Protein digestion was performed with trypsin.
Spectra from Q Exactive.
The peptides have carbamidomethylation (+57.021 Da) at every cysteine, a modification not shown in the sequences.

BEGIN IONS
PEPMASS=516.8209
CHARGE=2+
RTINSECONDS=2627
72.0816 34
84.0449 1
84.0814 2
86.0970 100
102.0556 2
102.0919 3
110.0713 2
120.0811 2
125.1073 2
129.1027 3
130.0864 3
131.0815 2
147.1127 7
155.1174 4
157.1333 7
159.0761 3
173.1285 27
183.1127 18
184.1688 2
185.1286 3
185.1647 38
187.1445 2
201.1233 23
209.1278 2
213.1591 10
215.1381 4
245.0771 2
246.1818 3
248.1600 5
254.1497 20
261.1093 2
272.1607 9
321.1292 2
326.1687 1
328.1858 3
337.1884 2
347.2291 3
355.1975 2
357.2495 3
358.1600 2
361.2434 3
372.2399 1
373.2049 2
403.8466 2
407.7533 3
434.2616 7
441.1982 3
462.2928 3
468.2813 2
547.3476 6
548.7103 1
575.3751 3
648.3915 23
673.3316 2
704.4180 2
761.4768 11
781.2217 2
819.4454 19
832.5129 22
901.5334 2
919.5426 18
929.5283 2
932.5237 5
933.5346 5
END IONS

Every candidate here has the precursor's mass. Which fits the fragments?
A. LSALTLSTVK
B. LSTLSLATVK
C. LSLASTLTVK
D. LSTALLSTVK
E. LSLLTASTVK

Pick A, LSALTLSTVK. Compare the matched b and y ions: 11 for A, 6 for B, 7 for C, 9 for D and 7 for E.

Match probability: 0.99
Fragment annotation: y1 147.1127 | y2 246.1818 | y3 347.2291 | y4 434.2616 | y5 547.3476 | y6 648.3915 | y7 761.4768 | y8 832.5129 | y9 919.5426 | b2 201.1233 | b3 272.1607 | y1-H2O 129.1027 | y1-NH3 130.0864 | y7-H2O++ 372.2399 | y8-H2O++ 407.7533 | y9-H2O 901.5334 | b2-H2O 183.1127 | b3-H2O 254.1497 | b5-H2O 468.2813 | a2 173.1285 | int SA-CO 131.0815 | int AL-CO 157.1333 | int SA 159.0761 | int AL 185.1286 | int LT-CO 187.1445 | int LT 215.1381 | immonium V 72.0816 | immonium K-NH3 84.0814 | immonium L/I 86.0970
Likely interfering peptide: VLDELTLTK, 2+, precursor 516.30. Ions: b2 213.1591 | y2 248.1600 | b3 328.1858 | y3 361.2434 | y4 462.2928 | y5 575.3751 | y6 704.4180 | y7 819.4454 | y8 932.5237